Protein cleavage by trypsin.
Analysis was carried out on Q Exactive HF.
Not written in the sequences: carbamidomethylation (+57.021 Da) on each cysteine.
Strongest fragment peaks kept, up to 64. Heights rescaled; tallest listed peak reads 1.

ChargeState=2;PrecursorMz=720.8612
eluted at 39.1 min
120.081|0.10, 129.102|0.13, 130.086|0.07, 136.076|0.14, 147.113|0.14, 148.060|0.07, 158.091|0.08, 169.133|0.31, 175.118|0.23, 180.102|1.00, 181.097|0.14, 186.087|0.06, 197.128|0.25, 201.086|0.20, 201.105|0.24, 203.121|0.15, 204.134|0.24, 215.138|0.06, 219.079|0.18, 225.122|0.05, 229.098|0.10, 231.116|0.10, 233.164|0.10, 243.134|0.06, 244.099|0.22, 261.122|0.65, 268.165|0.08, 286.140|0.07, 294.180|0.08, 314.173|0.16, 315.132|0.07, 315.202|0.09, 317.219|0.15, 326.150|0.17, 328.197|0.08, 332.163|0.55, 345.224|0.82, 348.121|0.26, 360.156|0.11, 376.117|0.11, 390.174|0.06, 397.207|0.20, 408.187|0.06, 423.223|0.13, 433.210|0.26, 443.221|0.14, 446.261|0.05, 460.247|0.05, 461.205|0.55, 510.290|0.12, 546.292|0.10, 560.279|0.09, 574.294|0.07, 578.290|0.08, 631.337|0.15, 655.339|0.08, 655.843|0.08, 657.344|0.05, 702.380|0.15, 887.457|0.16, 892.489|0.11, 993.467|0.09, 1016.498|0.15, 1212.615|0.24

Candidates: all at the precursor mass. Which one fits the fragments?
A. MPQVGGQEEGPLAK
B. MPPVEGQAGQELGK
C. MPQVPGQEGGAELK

MPPVEGQAGQELGK, candidate B. A count of matched b and y ions gives 4 for A, 12 for B and 4 for C.

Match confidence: high
Assigned peaks: 129.102 (y1-H2O) | 130.086 (y1-NH3) | 147.113 (y1) | 201.105 (a2) | 204.134 (y2) | 229.098 (b2) | 317.219 (y3) | 326.150 (b3) | 446.261 (y4) | 631.337 (y6) | 655.339 (y13 2+) | 655.843 (y13 2+ M+1) | 702.380 (y7) | 887.457 (y9) | 1016.498 (y10) | 1212.615 (y12)